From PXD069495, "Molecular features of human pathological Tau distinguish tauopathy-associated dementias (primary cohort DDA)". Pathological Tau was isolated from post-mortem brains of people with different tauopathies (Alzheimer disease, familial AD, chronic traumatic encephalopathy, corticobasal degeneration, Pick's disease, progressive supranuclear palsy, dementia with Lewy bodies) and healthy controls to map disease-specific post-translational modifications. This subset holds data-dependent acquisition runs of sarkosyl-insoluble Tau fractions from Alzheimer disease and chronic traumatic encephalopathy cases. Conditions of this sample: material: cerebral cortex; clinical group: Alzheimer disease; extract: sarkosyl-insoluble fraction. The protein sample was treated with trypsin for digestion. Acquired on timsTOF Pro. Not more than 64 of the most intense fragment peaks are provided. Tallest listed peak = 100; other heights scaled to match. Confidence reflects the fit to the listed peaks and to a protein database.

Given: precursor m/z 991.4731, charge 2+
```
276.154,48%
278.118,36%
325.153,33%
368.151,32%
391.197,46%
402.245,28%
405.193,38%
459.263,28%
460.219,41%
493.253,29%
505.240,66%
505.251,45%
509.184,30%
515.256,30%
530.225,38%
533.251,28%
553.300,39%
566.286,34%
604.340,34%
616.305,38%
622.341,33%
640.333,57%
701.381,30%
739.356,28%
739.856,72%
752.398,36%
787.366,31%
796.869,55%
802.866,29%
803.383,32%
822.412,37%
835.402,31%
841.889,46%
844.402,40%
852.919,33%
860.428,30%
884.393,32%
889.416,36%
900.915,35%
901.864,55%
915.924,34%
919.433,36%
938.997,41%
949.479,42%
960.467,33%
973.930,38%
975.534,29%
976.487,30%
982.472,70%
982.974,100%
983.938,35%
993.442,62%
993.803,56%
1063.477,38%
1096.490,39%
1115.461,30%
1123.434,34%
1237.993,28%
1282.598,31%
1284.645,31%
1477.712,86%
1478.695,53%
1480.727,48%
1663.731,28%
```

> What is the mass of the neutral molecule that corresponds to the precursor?
In daltons, 1980.932, from (m/z − 1.00728) × 2.

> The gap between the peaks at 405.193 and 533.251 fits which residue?
Taking the difference yields 128.058, in agreement with glutamine (Q), residue mass 128.059.

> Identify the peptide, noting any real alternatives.
YNINPVSMDIC[Propionamide]KQEEK [99%]

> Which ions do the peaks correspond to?
982.974 -> prec-NH3++; 1477.712 -> y12+; 982.472 -> prec-H2O++; 505.240 -> b4+; 276.154 -> y2+; 391.197 -> b3+; 844.402 -> y14-NH3++; 405.193 -> y3+; 530.225 -> PVSMD internal; 278.118 -> b2+; 919.433 -> b8+; 852.919 -> y14++; 787.366 -> y13-H2O++; 835.402 -> y6+; 739.356 -> y12++; 533.251 -> y4+